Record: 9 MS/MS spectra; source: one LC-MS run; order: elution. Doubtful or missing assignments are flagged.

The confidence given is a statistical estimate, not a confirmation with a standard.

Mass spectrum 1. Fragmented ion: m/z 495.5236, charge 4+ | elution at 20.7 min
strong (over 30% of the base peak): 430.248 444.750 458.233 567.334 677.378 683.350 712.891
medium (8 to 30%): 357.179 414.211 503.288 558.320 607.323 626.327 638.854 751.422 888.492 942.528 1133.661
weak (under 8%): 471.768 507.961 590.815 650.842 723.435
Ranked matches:
1. RAETPAGYPC[Carbamidomethyl]IR[Methyl]PIHVK | very low, 35%
2. other | moderate, 65%
Precursor neutral mass: 1978.065 Da
Peak assignments: 567.334 is y9++; 458.233 is b4+; 677.378 is y11++; 683.350 is b7+; 712.891 is y12++; 1133.661 is y9+; 626.327 is b6+

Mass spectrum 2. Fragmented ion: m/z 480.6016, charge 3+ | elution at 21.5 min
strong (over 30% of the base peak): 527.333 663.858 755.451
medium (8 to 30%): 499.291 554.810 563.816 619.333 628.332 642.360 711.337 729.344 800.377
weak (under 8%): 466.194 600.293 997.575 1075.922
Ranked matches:
1. LAEEGK[Carbamidomethyl]LDPVVGR | moderate, 70%
2. other | very low, 30%
Precursor neutral mass: 1438.783 Da
Peak assignments: 527.333 is y5+; 663.858 is y12++; 755.451 is y7+; 642.360 is y6+; 619.333 is y11-H2O++; 628.332 is y11++; 499.291 is y9++; 563.816 is y10++; 554.810 is y10-H2O++; 997.575 is y9+

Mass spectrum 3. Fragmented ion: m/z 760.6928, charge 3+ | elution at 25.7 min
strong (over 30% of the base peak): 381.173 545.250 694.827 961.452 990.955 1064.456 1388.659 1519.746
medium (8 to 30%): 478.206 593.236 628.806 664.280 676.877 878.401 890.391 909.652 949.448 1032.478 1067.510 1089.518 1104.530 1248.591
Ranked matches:
1. IGEPGQTHEDLAASLPADE[Methyl]C[Carbamidomethyl]R | very low, 30%
2. IGEPGQTHEDLAASLPADEC[Carbamidomethyl]R[Methyl] | very low, 5%
3. other | moderate, 65%
Too few site-determining ions to place the modification firmly.
Precursor neutral mass: 2279.057 Da
Peak assignments (best match): 990.955 is y18++; 1388.659 is b14-H2O+; 961.452 is y8+; 381.173 is y6++; 694.827 is b14-H2O++; 1519.746 is b15+; 1064.456 is b10+; 1032.478 is y9+; 1248.591 is b12+; 478.206 is y3+; 664.280 is y5+; 949.448 is b9+; 593.236 is y4+

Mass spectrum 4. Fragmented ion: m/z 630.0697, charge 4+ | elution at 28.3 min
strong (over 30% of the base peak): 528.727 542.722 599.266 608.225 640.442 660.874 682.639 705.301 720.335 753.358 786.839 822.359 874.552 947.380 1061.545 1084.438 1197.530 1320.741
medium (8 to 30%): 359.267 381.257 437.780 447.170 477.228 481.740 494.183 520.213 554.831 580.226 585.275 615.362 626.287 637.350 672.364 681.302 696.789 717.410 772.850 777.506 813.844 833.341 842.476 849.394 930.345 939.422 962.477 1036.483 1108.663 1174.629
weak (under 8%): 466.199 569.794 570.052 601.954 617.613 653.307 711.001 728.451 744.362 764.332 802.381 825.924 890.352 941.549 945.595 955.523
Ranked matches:
1. C[Carbamidomethyl]VHN[Ammonia-loss]NPQGGHLPDYAPHPAIVLK | low, 60%
2. C[Carbamidomethyl]VHNN[Ammonia-loss]PQGGHLPDYAPHPAIVLK | very low, 10%
3. other | very low, 30%
Too few site-determining ions to place the modification firmly.
Precursor neutral mass: 2516.250 Da
Peak assignments (best match): 542.722 is b10++; 640.442 is y6+; 874.552 is y8+; 822.359 is b15++; 660.874 is y12++; 705.301 is b13++; 608.225 is b5+; 720.335 is b20+++; 1320.741 is y12+; 947.380 is b9+; 1197.530 is b11+; 682.639 is b19+++; 786.839 is b14++; 1084.438 is b10+; 599.266 is b11++; 753.358 is b21+++; 637.350 is y18+++; 494.183 is b4+; 437.780 is y8++; 554.831 is y10++; 777.506 is y7+; 681.302 is internal-PDYAPH; 939.422 is b17++; 615.362 is internal-PHPAIV; 717.410 is y13++; 813.844 is b15-NH3++; 833.341 is b7+; 359.267 is y3+; 1108.663 is y10+; 930.345 is b9-NH3+; 696.789 is b13-NH3++; 955.523 is y18++; 945.595 is y9+; 890.352 is b8+

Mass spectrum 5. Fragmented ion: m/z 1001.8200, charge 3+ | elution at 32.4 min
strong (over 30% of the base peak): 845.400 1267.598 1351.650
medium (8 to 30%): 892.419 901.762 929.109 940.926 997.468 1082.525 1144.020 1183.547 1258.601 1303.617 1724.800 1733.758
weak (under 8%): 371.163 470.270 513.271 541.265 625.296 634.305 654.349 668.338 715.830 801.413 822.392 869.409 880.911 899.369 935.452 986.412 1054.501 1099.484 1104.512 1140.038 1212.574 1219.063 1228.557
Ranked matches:
1. ISTPAPASDGLLFTEQDRPN[Deamidated]GQAC[Carbamidomethyl]LDTK | high, 85%
2. other | very low, 15%
Intensity explained: 66%; From protein: Bifunctional nuclease 1 (BBD1, Q9FWS6); Precursor neutral mass: 3002.438 Da
Peak assignments: 1267.598 is y23++; 1351.650 is y25++; 1183.547 is y21++; 1082.525 is y19++; 997.468 is y17++; 940.926 is y16++; 1258.601 is y23-H2O++; 892.419 is y8+; 1733.758 is y15+; 1219.063 is y22++; 1140.038 is y20++; 1104.512 is y10+; 822.392 is b9-H2O+; 470.270 is b5+; 541.265 is internal-PASDGL

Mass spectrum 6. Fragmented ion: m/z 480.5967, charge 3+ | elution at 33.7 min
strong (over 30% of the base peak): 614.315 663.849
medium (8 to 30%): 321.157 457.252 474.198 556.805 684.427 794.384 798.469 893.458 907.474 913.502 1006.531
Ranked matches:
1. LVDDRFFLIC[Propionamide]K | moderate, 75%
2. other | very low, 25%
Precursor neutral mass: 1438.768 Da
Peak assignments: 614.315 is y9++; 663.849 is y10++; 556.805 is y8++; 321.157 is y2+; 1006.531 is b8+; 893.458 is b7+

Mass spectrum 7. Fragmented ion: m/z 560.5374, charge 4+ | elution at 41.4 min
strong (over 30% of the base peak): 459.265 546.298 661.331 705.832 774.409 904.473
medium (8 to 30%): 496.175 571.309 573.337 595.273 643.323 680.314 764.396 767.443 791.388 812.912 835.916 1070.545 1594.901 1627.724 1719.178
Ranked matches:
1. AALSVEPVLPSFTEIDSGNLR plus an aluminium ion in place of three protons (+23.958 Da), site not determined | low, 40%
2. other | low, 60%
Precursor neutral mass: 2238.120 Da
Peak assignments: 661.331 is y6+; 546.298 is y5+; 904.473 is b9+; 459.265 is y4+; 774.409 is y7+; 791.388 is b8+; 1070.545 is b11-H2O+; 643.323 is y6-H2O+; 595.273 is b6+

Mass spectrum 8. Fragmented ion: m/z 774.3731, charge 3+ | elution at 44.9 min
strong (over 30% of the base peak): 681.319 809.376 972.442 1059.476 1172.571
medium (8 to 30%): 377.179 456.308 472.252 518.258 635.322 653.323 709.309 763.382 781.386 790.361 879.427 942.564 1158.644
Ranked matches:
1. YTDESLVAAAQLSYQYIS[Formyl]DR | very low, 25%
2. other | moderate, 75%
Precursor neutral mass: 2320.097 Da
Peak assignments: 1059.476 is y8+; 681.319 is y5+; 972.442 is y7+; 1172.571 is y9+; 809.376 is y6+; 709.309 is b6+; 790.361 is b7-H2O+; 518.258 is y4+

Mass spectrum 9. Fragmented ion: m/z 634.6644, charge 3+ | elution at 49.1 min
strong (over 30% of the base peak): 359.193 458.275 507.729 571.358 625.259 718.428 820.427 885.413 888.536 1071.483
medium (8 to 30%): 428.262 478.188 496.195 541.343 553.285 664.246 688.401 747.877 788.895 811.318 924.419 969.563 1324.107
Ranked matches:
1. LFFGGPLEEGLFLVSPR, carrying an aluminium ion in place of three protons (+23.958 Da) at an undetermined site | low, 40%
2. other | low, 60%
Precursor neutral mass: 1900.971 Da
Peak assignments: 1071.483 is b10+; 718.428 is y6+; 458.275 is y4+; 571.358 is y5+; 885.413 is b8+; 888.536 is y8+; 747.877 is y14++

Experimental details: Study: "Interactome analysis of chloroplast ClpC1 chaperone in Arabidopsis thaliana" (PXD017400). Sample: Arabidopsis thaliana. The sample: material: rosette leaf, StrepTactin affinity eluate. Protein digestion was performed with trypsin. Spectrometer: Q Exactive.